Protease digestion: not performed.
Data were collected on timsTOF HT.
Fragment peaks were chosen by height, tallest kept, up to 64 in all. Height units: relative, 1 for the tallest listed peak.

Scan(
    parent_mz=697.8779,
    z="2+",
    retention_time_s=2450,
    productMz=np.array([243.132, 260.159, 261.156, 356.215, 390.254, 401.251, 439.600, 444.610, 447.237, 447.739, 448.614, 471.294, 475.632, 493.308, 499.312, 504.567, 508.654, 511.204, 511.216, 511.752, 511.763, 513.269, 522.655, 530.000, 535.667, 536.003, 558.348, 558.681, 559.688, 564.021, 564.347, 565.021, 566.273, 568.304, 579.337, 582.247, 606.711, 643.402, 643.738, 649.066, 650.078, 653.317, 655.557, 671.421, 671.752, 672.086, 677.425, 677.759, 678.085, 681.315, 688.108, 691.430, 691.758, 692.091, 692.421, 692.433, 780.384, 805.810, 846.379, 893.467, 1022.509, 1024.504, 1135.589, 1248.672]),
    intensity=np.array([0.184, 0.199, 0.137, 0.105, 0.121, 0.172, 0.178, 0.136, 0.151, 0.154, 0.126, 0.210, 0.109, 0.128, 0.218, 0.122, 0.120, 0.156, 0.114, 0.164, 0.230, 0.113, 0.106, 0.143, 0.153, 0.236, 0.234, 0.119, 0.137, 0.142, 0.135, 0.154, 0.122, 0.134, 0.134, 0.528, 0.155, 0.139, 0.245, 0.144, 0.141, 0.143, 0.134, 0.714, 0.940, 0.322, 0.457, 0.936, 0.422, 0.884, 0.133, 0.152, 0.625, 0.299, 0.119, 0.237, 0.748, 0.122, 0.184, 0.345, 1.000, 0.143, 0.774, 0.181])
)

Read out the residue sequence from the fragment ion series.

The 2+ precursor at m/z 697.8779 corresponds to a neutral mass of 1393.741 Da.

The b ions, taken from the N-terminus, build up from a proton (1.007):
b 511.204: +510.197 = unidentified residues
b 582.247: +71.043 = A
b 681.315: +99.068 = V
b 780.384: +99.069 = V
b 893.467: +113.083 = L/I
b 1022.509: +129.042 = E
b 1135.589: +113.080 = L/I
b 1248.672: +113.083 = L/I
Mass difference, last b ion to MH+ minus H2O: 128.07 = Q

From these steps alone: (510.197 Da)AVVLELLQ. Read L as L or I.

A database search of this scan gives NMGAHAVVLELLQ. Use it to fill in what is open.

510.197: NMGAH, 510.201 by calculation
Calculated mass 1393.739 Da; observed 1393.741 Da.

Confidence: 99%
Peak labels:
y2+	260.159
b5+	511.204
b6+	582.247
b7+	681.315
b8+	780.384
b9+	893.467
b9++	447.237
b10+	1022.509
b10++	511.763
b11+	1135.589
b11++	568.304
b12+	1248.672
y2-NH3+	243.132
y3-NH3+	356.215
a7+	653.317
b9++ 13C	447.739